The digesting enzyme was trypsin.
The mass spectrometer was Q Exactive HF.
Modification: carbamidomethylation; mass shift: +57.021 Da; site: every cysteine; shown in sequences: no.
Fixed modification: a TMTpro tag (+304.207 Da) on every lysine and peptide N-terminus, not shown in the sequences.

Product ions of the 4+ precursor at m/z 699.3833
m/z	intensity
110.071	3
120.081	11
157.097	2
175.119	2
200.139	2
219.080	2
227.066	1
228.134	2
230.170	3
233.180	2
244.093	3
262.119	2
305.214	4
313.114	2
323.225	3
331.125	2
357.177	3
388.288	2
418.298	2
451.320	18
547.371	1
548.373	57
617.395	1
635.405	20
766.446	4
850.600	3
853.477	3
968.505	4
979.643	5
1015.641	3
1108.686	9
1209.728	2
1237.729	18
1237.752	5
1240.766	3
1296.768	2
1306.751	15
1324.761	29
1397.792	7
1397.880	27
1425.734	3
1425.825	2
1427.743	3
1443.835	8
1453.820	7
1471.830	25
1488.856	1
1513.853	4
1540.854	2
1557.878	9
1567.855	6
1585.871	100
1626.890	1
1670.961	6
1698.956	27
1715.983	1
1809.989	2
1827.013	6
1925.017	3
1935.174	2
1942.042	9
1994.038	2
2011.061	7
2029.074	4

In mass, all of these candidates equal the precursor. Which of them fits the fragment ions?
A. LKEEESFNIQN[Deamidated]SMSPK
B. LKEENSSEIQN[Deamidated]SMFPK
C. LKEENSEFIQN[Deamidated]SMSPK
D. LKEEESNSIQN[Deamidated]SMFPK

A

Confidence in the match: confident
What each peak is: y1 = 451.320, y2 = 548.373, y3 = 635.405, y4 = 766.446, y5 = 853.477, y6 = 968.505, b1 = 418.298, b2 = 850.600, b3 = 979.643, b4 = 1108.686, b5 = 1237.729, b6 = 1324.761, b7 = 1471.830, b8 = 1585.871, b9 = 1698.956, b10 = 1827.013, b11 = 1942.042, b12 = 2029.074, y3-H2O = 617.395, b6-H2O = 1306.751, b7-H2O = 1453.820, b8-H2O = 1567.855, b10-NH3 = 1809.989, b11-NH3 = 1925.017, b12-H2O = 2011.061, a5 = 1209.728, a6 = 1296.768, a7 = 1443.835, a8 = 1557.878, a9 = 1670.961, internal NI-CO = 200.139, internal SM = 219.080, internal NI = 228.134, internal QN[Deamidated] = 244.093, internal FN = 262.119, internal QN[Deamidated]S-H2O = 313.114, internal QN[Deamidated]S = 331.125, internal IQN[Deamidated] = 357.177, imm(F) = 120.081, intact tag = 305.214